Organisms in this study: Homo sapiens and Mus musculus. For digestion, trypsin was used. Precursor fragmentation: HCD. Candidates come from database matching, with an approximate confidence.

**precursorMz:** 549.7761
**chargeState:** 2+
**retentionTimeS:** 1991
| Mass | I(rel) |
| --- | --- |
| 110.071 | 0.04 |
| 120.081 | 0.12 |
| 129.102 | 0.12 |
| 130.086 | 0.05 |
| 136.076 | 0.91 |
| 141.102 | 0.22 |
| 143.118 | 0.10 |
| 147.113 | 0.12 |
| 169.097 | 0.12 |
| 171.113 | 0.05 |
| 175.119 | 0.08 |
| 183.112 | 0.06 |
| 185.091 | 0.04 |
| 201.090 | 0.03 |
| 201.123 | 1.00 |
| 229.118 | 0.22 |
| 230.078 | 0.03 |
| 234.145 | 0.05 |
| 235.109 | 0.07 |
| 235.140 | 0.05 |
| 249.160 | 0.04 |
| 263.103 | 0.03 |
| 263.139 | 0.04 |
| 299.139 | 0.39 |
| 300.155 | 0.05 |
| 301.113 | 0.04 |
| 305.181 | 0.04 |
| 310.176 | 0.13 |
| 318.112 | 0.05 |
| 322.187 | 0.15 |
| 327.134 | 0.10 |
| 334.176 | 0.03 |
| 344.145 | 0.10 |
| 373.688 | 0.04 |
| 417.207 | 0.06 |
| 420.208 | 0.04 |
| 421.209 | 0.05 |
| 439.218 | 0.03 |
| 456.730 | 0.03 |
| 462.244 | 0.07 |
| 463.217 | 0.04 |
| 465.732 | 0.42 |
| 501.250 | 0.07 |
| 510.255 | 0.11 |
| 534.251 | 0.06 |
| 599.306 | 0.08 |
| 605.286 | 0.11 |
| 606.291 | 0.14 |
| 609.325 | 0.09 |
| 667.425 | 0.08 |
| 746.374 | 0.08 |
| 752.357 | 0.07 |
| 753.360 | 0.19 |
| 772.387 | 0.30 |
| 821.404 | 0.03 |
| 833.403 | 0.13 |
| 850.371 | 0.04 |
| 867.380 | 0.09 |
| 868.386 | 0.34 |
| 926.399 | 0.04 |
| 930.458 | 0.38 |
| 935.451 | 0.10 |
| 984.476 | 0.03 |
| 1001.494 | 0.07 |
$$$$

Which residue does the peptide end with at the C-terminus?
R (arginine).

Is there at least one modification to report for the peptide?
None to report.

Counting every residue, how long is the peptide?
9 residues long.

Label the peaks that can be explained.
465.732: y7++, 930.458: y7, 141.102: a2, 833.403: y6, 120.081: immonium F, 169.097: b2, 175.119: y1, 746.374: y5, 599.306: y4, 462.244: y3, 1001.494: y8, 501.250: y8++, 417.207: y6++, 300.155: y4++, 110.071: immonium H, 373.688: y5++, 984.476: y8-NH3, 456.730: y7-H2O++

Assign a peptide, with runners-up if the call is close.
* PAPSFHWTR (99%)